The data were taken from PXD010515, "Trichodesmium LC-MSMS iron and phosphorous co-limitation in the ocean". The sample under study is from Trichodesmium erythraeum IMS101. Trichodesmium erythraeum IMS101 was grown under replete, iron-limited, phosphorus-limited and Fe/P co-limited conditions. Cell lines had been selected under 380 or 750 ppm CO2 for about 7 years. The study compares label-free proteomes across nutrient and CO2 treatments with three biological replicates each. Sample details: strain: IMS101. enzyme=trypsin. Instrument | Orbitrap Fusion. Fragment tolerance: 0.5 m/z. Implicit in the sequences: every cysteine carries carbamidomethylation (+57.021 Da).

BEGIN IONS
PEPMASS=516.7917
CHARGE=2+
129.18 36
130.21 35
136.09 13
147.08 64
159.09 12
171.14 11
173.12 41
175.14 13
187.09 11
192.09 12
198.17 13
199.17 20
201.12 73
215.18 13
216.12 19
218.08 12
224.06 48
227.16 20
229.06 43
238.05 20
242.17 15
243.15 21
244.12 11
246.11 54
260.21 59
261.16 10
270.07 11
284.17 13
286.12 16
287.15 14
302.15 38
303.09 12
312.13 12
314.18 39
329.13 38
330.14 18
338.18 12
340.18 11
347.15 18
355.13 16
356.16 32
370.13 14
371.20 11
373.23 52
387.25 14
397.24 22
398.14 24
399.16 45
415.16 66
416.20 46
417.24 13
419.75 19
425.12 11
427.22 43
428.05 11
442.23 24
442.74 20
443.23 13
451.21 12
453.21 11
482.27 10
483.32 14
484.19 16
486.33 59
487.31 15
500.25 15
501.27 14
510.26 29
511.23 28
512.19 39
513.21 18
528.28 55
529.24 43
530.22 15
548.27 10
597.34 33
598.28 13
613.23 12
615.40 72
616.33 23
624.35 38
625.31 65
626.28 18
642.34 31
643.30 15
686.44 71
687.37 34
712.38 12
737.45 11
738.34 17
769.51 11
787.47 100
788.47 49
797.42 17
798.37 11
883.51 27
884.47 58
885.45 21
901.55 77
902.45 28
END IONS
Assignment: MNTAELLIK - 0.99
Modified residues: none; Chemical formula: C45H81N11O14S; Theoretical neutral mass: 1031.5685 Da; Mass error: +0.3 ppm; Intensity explained: 35%; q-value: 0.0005; Source protein: Acetolactate synthase, large subunit (Tery_1928, Q113Z1); Taxon: Trichodesmium erythraeum
Assigned peaks: [(147.08, "y1"), (260.21, "y2"), (373.23, "y3"), (486.33, "y4"), (615.40, "y5"), (686.44, "y6"), (787.47, "y7"), (901.55, "y8"), (246.11, "b2"), (347.15, "b3"), (242.17, "y2-H2O"), (243.15, "y2-NH3"), (769.51, "y7-H2O"), (883.51, "y8-H2O"), (229.06, "b2-NH3"), (329.13, "b3-H2O"), (218.08, "a2"), (487.31, "y4 M+1"), (616.33, "y5 M+1"), (687.37, "y6 M+1"), (788.47, "y7 M+1"), (902.45, "y8 M+1")]